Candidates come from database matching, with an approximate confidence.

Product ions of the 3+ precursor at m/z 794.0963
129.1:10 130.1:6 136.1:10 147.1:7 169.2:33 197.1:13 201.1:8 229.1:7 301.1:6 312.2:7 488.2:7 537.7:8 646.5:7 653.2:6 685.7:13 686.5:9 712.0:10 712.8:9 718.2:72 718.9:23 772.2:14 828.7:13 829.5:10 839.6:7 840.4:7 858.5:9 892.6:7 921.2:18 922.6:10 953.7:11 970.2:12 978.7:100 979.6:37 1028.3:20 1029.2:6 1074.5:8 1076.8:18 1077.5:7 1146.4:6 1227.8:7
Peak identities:
  147.1 y1+ +K
  1227.8 y11+
  772.2 y14++ +TTI
  828.7 y15++ +I
  892.6 y16++ +Q
  921.2 y17++ +G
  978.7 y18++ +N[Deamidated]
  1028.3 y19++ +V
  685.7 y19+++
  1076.8 y20++ +P
  718.2 y20+++
  718.9 b14++
  129.1 y1-H2O+
  922.6 b9-NH3+
  953.7 b18-H2O++
  201.1 a2+
Best hit: IDPVN[Deamidated]GQITTIAVLDRESPNVK - weak, 40%; anything else - weak, 60%

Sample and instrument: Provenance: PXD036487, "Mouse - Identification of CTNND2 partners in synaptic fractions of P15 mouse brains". The sample is from Mus musculus. Conditions of this sample: strain: Swiss; material: brain synaptic membrane fraction; time: postnatal day 15. The enzyme used for digestion was trypsin. Acquisition details: instrument Orbitrap Fusion, fragmentation HCD. The fragment scans are low resolution (about ±0.5 m/z).